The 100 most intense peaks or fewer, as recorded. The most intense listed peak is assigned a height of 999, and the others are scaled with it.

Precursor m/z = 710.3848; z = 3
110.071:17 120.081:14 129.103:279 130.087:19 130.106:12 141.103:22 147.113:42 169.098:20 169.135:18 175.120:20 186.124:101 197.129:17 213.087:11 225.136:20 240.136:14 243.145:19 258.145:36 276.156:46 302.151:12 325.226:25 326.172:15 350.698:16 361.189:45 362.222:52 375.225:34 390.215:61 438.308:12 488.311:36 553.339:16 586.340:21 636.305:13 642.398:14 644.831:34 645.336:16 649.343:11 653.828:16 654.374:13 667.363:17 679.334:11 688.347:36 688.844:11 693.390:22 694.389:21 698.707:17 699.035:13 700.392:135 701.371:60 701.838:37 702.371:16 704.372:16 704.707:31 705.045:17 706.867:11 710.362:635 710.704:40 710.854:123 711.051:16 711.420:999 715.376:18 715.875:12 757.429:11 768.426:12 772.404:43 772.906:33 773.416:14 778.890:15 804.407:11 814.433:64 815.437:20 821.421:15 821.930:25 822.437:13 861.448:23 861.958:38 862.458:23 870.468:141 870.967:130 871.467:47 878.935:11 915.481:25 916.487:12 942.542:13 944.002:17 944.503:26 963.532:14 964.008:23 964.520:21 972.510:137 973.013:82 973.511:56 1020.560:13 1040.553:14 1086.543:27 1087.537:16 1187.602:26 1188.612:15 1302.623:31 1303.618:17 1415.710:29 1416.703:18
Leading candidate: GKGFPVKLDTNGTNPDLVEK, probability 0.99
Elemental formula: C94H153N25O31
Bonds covered: 17 of 19
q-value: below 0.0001
Taxon: Methanococcus maripaludis
Order not fixed by the main ion series: G1-K2, P15-D16
Ions assigned: 120.081 [immonium F], 129.103 [y1-H2O], 130.087 [y1-NH3], 130.106 [y1-H2O isotope], 147.113 [y1], 169.098 [b2-NH3], 169.135 [int(PV-CO)], 186.124 [b2], 197.129 [int(PV)], 213.087 [int(PD)], 225.136 [b3-H2O], 243.145 [b3], 258.145 [y2-H2O], 276.156 [y2], 302.151 [int(GFP)], 325.226 [int(PVK)], 326.172 [int(PDL)], 350.698 [y6++], 362.222 [a4], 375.225 [y3], 390.215 [b4], 438.308 [int(PVKL)], 488.311 [y4], 553.339 [int(PVKLD)], 586.340 [b6], 649.343 [b13-H2O++], 700.392 [y6], 704.372 [parent-H2O+++], 704.707 [parent-NH3+++], 705.045 [parent-NH3+++ isotope], 706.867 [b14-NH3++], 715.376 [b14++], 715.875 [b14++ isotope], 772.404 [y14++], 772.906 [y14++ isotope], 814.433 [y7], 815.437 [y7 isotope], 821.421 [b16++], 821.930 [y15++], 822.437 [y15++ isotope], 861.958 [y16-NH3++], 862.458 [y16-NH3++ isotope], 870.468 [y16++], 870.967 [y16++ isotope], 871.467 [y16++ 2nd isotope], 915.481 [y8], 916.487 [y8 isotope], 942.542 [b9], 944.002 [y17++], 944.503 [y17++ isotope], 964.008 [y18-NH3++], 972.510 [y9], 973.511 [y9 isotope], 1086.543 [y10], 1087.537 [y10 isotope], 1187.602 [y11], 1188.612 [y11 isotope], 1302.623 [y12], 1303.618 [y12 isotope], 1415.710 [y13], 1416.703 [y13 isotope]

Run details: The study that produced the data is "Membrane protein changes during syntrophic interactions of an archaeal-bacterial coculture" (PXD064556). Organisms in this study: Nitratidesulfovibrio vulgaris str. Hildenborough and Methanococcus maripaludis S2. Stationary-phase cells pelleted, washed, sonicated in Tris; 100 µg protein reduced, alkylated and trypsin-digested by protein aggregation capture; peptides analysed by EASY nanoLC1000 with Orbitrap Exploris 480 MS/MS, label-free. The sample: material: whole cells; medium: CCMA medium, anaerobic, 37 °C; time: stationary phase. The digesting enzyme was trypsin. The spectra come from Orbitrap Exploris 480, and fragmentation was by HCD.